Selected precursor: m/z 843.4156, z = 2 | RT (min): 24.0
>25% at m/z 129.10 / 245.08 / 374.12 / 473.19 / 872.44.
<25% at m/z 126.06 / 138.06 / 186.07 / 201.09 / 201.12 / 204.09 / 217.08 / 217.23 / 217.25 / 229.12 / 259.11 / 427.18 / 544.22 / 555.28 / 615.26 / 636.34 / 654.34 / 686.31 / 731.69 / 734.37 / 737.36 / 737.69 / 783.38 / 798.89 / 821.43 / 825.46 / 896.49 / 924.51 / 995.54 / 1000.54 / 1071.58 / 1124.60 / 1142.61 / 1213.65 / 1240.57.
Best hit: DEEVAAAKPAEEKVEA
Assignment confidence: 0.99
Mods: none
Chemical formula: C71H116N18O29
Calculated mass: 1684.8156 Da
Error: +0.6 ppm
Bonds covered: 10 of 15
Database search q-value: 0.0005
Source protein: Uncharacterized protein (HERILL_LOCUS12798, A0A7R8YZB4)
Location: 96-111
Measured neutral mass: 1684.817 Da
Fragment ions: b3 = 374.12 | b2 = 245.08 | b4 = 473.19 | y8 = 872.44 | int PAEEK = 555.28 | b6 = 615.26 | int EV = 229.12 | b5 = 544.22 | a2 = 217.08 | b14^2 = 734.37 | y12 = 1213.65 | int PAEEKV = 654.34 | y9 = 1000.54 | y11 = 1142.61 | y2-18 = 201.09 | int PAEE = 427.18 | y10 = 1071.58 | y11-18 = 1124.60 | b12 = 1240.57 | int EV-28 = 201.12 | b15^2 = 798.89

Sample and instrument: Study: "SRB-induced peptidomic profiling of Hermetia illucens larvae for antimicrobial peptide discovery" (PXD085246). The sample was taken from Hermetia illucens. The sample: material: whole larvae; time: fifth-instar larvae, 24 h after challenge; treatment: untreated control; extract: 8 M urea lysate, ultrafiltration filtrate (peptides). Measurement was carried out with no protease digestion. Instrument: Q Exactive HF-X (fragmentation by HCD).